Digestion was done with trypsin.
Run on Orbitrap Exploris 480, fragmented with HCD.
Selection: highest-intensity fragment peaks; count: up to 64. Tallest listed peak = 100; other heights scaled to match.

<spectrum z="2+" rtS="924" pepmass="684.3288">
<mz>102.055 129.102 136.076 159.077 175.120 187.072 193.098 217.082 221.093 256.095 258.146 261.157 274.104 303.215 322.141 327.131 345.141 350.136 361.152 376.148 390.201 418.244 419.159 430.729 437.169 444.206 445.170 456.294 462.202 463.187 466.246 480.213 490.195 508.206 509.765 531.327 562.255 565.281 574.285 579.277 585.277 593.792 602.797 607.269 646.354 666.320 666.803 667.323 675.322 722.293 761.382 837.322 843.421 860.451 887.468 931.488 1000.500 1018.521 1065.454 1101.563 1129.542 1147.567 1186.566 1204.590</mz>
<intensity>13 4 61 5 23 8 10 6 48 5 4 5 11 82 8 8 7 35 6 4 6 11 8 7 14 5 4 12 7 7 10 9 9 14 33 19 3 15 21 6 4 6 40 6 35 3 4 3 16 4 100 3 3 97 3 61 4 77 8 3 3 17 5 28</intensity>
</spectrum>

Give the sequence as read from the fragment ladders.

Precursor m/z 684.3288, charge 2+, neutral mass 1366.643 Da.

With water plus a proton (19.018) as the starting point, the y ladder from the C-terminus reads:
y1 175.120: +156.102 = R
y2 303.215: +128.095 = K
y3 418.244: +115.029 = D
y4 531.327: +113.083 = L/I
y5 646.354: +115.027 = D
y6 761.382: +115.028 = D
y7 860.451: +99.069 = V
y8 931.488: +71.037 = A
y9 1018.521: +87.033 = S
y10 1147.567: +129.046 = E
y11 1204.590: +57.023 = G
How far from the last y ion to MH+? 163.06 = Y

For the b series, read from the N-terminus and start from a proton (1.007):
b2 221.093: +220.086 = a gap that fits G + Y (order open)
b3 350.136: +129.043 = E
b4 437.169: +87.033 = S
b5 508.206: +71.037 = A
b6 607.269: +99.063 = V
b8 837.322: +230.053 = a gap consistent with D + D

The peptide assignment is YGESAVDDIDKR, for which the calculated mass is 1366.636 Da. These steps cannot tell L from I.

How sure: very strong, 99%
Fragment assignments:
ion	m/z
immonium E	102.055
immonium Y	136.076
internal-SA	159.077
y1	175.120
internal-GE	187.072
a2	193.098
internal-ES	217.082
b2	221.093
internal-GES-H2O	256.095
internal-SAV	258.146
internal-GES	274.104
y2	303.215
a3	322.141
internal-GESA	345.141
b3	350.136
y3	418.244
b4-H2O	419.159
y7²⁺	430.729
b4	437.169
y8²⁺	466.246
a5	480.213
b5-H2O	490.195
b5	508.206
y9²⁺	509.765
y4	531.327
y10-H2O²⁺	565.281
y10²⁺	574.285
a6	579.277
y11-H2O²⁺	593.792
y11²⁺	602.797
b6	607.269
y5	646.354
prec-H2O²⁺	675.322
y6	761.382
b8	837.322
y7-NH3	843.421
y7	860.451
y8	931.488
y9	1018.521
y10	1147.567
y11-H2O	1186.566
y11	1204.590